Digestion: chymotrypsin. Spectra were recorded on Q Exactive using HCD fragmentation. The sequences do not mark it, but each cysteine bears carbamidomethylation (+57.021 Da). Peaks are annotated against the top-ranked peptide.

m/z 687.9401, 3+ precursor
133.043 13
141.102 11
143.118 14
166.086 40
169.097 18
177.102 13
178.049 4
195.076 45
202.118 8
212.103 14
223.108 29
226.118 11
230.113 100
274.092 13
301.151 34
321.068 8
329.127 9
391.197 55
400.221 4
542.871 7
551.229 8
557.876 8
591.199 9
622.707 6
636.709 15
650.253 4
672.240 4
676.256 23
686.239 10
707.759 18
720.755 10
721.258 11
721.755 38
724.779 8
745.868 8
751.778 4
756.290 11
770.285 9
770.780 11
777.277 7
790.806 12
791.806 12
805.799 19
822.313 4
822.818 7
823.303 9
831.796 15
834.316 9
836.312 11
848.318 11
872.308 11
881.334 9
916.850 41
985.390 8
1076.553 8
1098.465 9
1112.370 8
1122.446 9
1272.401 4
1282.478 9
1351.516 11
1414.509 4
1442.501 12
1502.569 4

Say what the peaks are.
y1 166.09
y2 223.11
y4 391.20
y5 551.23
y7 848.32
y9 1098.47
y12 1502.57
y12^2 751.78
y13^2 831.80
y14^2 881.33
y15^2 916.85
b2 230.11
b3 301.15
b4 400.22
b12^2 756.29
b13^2 836.31
b2-18 212.10
a2 202.12
PA-28 internal 141.10
PA internal 169.10
PAG internal 226.12
CC internal 321.07
CPA internal 329.13
immonium C(cam) 133.04

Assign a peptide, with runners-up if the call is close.
TQAVCCEDHIHCCPAGF
Confidence: confident

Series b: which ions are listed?
b2, b3, b4, b12 and b13.

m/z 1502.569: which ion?
You are looking at y12 at m/z 1502.569, which corresponds to the last 12 residues (CEDHIHCCPAGF), charge 1+.

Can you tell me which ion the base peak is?
Peak at m/z 230.113, assigned b2: the first 2 residues (TQ), charge 1+.